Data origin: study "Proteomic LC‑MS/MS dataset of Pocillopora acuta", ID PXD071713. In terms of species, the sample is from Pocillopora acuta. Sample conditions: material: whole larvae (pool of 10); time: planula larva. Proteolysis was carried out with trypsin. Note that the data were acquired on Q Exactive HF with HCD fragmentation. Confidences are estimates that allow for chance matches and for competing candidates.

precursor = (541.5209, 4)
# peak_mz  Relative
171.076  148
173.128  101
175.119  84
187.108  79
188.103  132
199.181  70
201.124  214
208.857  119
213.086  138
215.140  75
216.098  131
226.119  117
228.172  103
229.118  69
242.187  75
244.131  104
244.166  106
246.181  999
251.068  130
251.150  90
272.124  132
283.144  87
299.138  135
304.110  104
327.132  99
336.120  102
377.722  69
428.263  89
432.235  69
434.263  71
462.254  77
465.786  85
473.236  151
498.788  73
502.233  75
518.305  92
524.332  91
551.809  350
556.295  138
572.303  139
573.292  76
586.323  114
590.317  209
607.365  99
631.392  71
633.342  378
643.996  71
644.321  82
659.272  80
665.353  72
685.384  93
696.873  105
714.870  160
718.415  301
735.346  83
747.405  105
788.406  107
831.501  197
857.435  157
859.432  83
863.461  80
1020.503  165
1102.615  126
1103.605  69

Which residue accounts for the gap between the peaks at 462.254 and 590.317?
The gap is 128.063, which matches glutamine (Q), residue mass 128.059.

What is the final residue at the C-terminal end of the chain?
Lysine (K).

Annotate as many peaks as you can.
246.18 is y2, 462.25 is y4, 590.32 is y5, 718.42 is y6, 831.50 is y7, 465.79 is y8++, 1102.62 is y10, 551.81 is y10++, 633.34 is y11++, 714.87 is y12++, 788.41 is y13++, 216.10 is b2, 228.17 is y2-H2O, 572.30 is y5-H2O, 573.29 is y5-NH3, 327.13 is b3-H2O, 188.10 is a2, 242.19 is int. LK, 244.13 is int. DK, 272.12 is int. GDV, 336.12 is int. YGD, 473.24 is int. KQTD

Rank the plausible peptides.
{"NTEDKFYYGDVLKQTDVK": "almost certain"}

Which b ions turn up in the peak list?
b2.

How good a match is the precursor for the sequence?
The calculated m/z equals 541.5206; accordingly, the error equals +0.6 ppm.

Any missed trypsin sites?
The missed-cleavage count is 2, with no cut after K5 and K13.

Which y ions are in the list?
y2, y4, y5, y6, y7, y8, y10, y11, y12 and y13.